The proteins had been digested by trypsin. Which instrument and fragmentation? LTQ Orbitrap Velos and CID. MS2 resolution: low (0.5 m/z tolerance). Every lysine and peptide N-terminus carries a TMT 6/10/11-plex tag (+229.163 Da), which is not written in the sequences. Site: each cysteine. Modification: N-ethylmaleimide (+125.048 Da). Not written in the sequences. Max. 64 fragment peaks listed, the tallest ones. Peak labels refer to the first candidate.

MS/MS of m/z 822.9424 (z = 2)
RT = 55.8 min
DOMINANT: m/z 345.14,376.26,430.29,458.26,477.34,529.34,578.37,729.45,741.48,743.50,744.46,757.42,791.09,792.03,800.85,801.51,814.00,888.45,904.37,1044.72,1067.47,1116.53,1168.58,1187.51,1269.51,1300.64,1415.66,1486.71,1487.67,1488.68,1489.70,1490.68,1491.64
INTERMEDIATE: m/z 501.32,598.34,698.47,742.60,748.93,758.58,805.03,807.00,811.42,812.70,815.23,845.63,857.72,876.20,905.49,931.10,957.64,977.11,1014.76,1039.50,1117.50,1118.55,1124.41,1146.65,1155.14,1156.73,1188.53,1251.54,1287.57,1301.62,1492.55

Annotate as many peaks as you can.
y(1) +K = 376.26, y(2) +T = 477.34, y(3) +T = 578.37, y(4) +Y = 741.48, y(5) +F = 888.45, y(6) +C = 1116.53, y(7) +A = 1187.51, y(8) +L = 1300.64, b(1) +D = 345.14, b(2) +L = 458.26, b(3) +A = 529.34, b(4) +C = 757.42, b(5) +F = 904.37, b(6) +Y = 1067.47, b(7) +T = 1168.58, b(8) +T = 1269.51, b(8)-18 = 1251.54, a(2) = 430.29, a(3) = 501.32, a(6) = 1039.50, prec-18^2 = 814.00, y(4) iso1 = 742.60, b(4) iso1 = 758.58, b(5) iso1 = 905.49, y(6) iso1 = 1117.50, y(7) iso1 = 1188.53, y(8) iso1 = 1301.62

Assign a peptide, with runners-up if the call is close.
{"DLACFYTTK": "near certain, 99%"}

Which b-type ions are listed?
b1, b2, b3, b4, b5, b6, b7 and b8.

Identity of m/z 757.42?
You are looking at b(4) at m/z 757.42, which corresponds to the first 4 residues (DLAC), charge 1+.

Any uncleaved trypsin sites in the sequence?
No missed sites.

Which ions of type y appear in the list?
y1, y2, y3, y4, y5, y6, y7 and y8.